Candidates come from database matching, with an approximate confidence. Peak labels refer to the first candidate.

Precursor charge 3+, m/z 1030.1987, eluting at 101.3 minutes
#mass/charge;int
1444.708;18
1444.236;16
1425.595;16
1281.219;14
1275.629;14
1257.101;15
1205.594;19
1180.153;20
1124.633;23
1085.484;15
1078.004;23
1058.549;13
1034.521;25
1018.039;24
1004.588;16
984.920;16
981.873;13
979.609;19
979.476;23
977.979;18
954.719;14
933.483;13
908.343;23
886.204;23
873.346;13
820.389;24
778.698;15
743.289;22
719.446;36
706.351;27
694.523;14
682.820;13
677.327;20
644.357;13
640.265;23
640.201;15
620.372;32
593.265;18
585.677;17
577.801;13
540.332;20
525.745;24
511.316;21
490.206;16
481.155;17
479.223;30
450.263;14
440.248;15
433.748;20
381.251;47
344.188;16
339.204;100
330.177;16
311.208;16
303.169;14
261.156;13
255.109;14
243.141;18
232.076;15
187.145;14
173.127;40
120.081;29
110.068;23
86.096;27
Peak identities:
261.16 → y2 +NK
479.22 → y4 +AM(ox)
593.27 → y5 +N
706.35 → y6 +L
820.39 → y7 +N
933.48 → y8 +L
1034.52 → y9 +T
1444.24 → y28++
440.25 → b5
243.14 → y2-H2O
344.19 → y3-CH4SO
173.13 → a2
86.10 → immonium L/I
120.08 → immonium F
ID: TVPAAVPAIVFLSGGQSEEEATLNLNAM(ox)NK isolated at M+1
Confidence in the match: 85%
Runners-up: none of these 15%
Mods: oxidation on M28; Theoretical neutral mass: 3086.5594 Da; Bond coverage: 9 of 29; Precursor neutral mass: 3087.574 Da (M+1 peak); Residues the ladder does not order: T1-V2, P3-A5, V6-A21, A27-M28, N29-K30

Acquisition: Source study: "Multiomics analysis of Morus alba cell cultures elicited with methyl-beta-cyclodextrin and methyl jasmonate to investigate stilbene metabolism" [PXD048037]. Species sampled: Morus alba. Lyophilized cells washed, phenol protein extraction, methanol/ammonium acetate precipitation, trypsin digestion, C18 cleanup; Agilent 1290 UHPLC with AdvanceBio Peptide mapping column, 3-40% ACN gradient, 6550 iFunnel Q-TOF, Auto MS/MS top 20, label-free. Conditions of this sample: material: suspension culture cells; extract: total protein, phenol extraction, tryptic digest. Proteins were proteolysed with trypsin. Instrument: 6550 iFunnel Q-TOF LC/MS; fragmentation: CID.